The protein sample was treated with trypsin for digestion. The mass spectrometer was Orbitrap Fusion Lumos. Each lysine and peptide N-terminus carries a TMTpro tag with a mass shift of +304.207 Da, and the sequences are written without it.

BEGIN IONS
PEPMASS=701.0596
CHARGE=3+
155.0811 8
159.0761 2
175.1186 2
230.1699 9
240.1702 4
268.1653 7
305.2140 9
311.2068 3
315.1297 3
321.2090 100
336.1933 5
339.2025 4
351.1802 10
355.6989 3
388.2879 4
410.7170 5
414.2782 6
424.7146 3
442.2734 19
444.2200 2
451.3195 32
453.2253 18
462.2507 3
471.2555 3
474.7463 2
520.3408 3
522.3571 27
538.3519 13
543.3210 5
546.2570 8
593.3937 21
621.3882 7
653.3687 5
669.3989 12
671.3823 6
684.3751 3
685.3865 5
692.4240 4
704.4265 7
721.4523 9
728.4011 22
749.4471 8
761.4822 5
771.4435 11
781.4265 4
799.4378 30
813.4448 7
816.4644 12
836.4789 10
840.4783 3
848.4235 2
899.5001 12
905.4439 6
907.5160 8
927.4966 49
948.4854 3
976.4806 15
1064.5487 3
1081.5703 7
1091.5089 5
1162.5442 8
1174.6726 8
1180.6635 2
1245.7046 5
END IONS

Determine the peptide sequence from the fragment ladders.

Given a precursor m/z of 701.0596 and a charge of 3+, the neutral mass equals 2100.157 Da.

y ladder as read from the C-terminus, with water plus a proton (19.018) as the base:
y1 451.3195: +432.3017 = K(+304.21)
y2 522.3571: +71.0376 = A
y3 593.3937: +71.0366 = A
y4 721.4523: +128.0586 = Q
y5 836.4789: +115.0266 = D
y6 907.5160: +71.0371 = A
y? 1174.6726: +267.1566 = a stretch that the mass alone does not identify
MH+ minus the last y ion: 926.49 = a stretch that the mass alone does not identify

b-ion series, N-terminus onward, starting at 1.007 (a proton):
b1 442.2734: +441.2661 = H with the terminal +304.21
b2 543.3210: +101.0476 = T
b3 671.3823: +128.0613 = Q
b4 728.4011: +57.0188 = G
b5 799.4378: +71.0367 = A
b6 927.4966: +128.0588 = Q
b8 1081.5703: +154.0737 = a gap (could be G + P, in either order)

Across the two ladders, b 1081.5703 to the complement of y 907.5160: 113.09 = L/I

Partial sequence: HTQGAQ[154.0737]LADQAAK. Read L as L or I.

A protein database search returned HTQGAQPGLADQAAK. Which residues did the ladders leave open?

- PG: calculated 154.074, observed 154.0737
Whole peptide: calculated 2100.157 Da, measured 2100.157.

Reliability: 99%
Ion assignments: [(927.50, "b6+"), (451.32, "y1+"), (799.44, "b5+"), (522.36, "y2+"), (728.40, "b4+"), (593.39, "y3+"), (442.27, "b1+"), (899.50, "a6+"), (771.44, "a5+"), (836.48, "y5+"), (305.21, "intact tag"), (721.45, "y4+"), (907.52, "y6+"), (155.08, "int(PG)"), (1174.67, "y9+"), (268.17, "int(PGL)"), (704.43, "y4-NH3+"), (1081.57, "b8+"), (671.38, "b3+"), (414.28, "a1+"), (543.32, "b2+"), (653.37, "b3-H2O+"), (336.19, "b3++"), (781.43, "b5-H2O+"), (339.20, "int(PGLA)"), (355.70, "b4-H2O++"), (315.13, "int(ADQ)"), (1064.55, "b8-NH3+")]